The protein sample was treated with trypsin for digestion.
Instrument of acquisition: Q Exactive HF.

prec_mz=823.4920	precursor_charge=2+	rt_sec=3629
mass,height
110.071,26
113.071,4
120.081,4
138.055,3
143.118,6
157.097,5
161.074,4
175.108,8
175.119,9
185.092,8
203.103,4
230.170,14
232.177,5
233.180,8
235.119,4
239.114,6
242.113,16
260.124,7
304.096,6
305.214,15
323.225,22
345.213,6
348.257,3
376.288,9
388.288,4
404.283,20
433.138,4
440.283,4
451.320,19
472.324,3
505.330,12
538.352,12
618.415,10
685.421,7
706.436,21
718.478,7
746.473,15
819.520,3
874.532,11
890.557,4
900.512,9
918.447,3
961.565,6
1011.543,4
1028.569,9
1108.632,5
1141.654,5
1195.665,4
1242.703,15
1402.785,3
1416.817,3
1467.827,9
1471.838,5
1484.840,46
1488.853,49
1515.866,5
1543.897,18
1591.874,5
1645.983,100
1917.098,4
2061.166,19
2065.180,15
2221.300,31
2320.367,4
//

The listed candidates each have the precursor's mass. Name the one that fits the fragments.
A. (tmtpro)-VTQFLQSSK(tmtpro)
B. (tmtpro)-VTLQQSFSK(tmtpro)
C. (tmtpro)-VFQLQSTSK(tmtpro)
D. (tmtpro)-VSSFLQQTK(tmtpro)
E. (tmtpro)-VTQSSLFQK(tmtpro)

Option B, (tmtpro)-VTLQQSFSK(tmtpro).

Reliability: 99%
Assigned peaks: y1+ = 451.320 | y2+ = 538.352 | y3+ = 685.421 | y5+ = 900.512 | y6+ = 1028.569 | y7+ = 1141.654 | y8+ = 1242.703 | b1+ = 404.283 | b2+ = 505.330 | b3+ = 618.415 | b4+ = 746.473 | b5+ = 874.532 | b6+ = 961.565 | b7+ = 1108.632 | b8+ = 1195.665 | y6-NH3+ = 1011.543 | a1+ = 376.288 | a4+ = 718.478 | parent+ = 1645.983 | immonium F = 120.081 | whole tag = 305.214